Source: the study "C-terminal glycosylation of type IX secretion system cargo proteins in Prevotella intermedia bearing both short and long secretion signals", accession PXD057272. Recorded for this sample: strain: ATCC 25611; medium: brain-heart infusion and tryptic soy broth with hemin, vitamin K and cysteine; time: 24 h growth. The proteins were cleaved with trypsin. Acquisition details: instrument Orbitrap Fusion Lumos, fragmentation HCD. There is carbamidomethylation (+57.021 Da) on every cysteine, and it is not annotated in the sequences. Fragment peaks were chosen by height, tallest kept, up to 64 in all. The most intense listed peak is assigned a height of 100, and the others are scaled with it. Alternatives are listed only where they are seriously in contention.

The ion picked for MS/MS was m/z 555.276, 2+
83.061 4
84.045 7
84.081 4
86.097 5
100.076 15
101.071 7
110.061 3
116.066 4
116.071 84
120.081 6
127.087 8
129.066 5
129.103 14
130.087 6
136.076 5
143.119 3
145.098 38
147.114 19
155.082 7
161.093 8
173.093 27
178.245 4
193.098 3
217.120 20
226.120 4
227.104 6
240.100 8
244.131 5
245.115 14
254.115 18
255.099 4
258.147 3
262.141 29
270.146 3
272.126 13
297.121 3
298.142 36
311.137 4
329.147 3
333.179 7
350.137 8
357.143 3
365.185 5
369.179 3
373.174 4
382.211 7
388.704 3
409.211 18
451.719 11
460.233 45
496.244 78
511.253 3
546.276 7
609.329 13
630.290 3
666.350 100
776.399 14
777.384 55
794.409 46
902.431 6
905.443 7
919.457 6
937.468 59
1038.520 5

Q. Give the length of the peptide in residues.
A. Residue count: 10.

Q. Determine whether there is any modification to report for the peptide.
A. Yes. The peptide carries the following: methylation on E3.

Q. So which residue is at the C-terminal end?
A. Lysine (K).

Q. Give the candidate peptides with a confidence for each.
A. {"ATE(+14.02)QGISFDK": "90%"}

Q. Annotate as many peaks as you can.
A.
  147.114 y1+
  262.141 y2+
  409.211 y3+
  496.244 y4+
  609.329 y5+
  666.350 y6+
  794.409 y7+
  937.468 y8+
  1038.520 y9+
  173.093 b2+
  129.103 y1-H2O+
  130.087 y1-NH3+
  244.131 y2-H2O+
  245.115 y2-NH3+
  776.399 y7-H2O+
  777.384 y7-NH3+
  388.704 y7-H2O++
  919.457 y8-H2O+
  460.233 y8-H2O++
  511.253 y9-NH3++
  155.082 b2-H2O+
  298.142 b3-H2O+
  145.098 a2+
  546.276 prec-H2O++
  254.115 int. E(+14.02)Q-H2O
  258.147 int. GIS
  272.126 int. E(+14.02)Q
  311.137 int. E(+14.02)QG-H2O
  329.147 int. E(+14.02)QG
  350.137 int. SFD
  373.174 int. TE(+14.02)Q
  84.045 imm(Q-NH3)
  84.081 imm(K-NH3)
  86.097 imm(L/I)
  101.071 imm(Q)
  120.081 imm(F)

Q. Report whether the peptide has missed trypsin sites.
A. It has none.

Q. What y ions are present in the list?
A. y1, y2, y3, y4, y5, y6, y7, y8 and y9.

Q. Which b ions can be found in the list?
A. b2.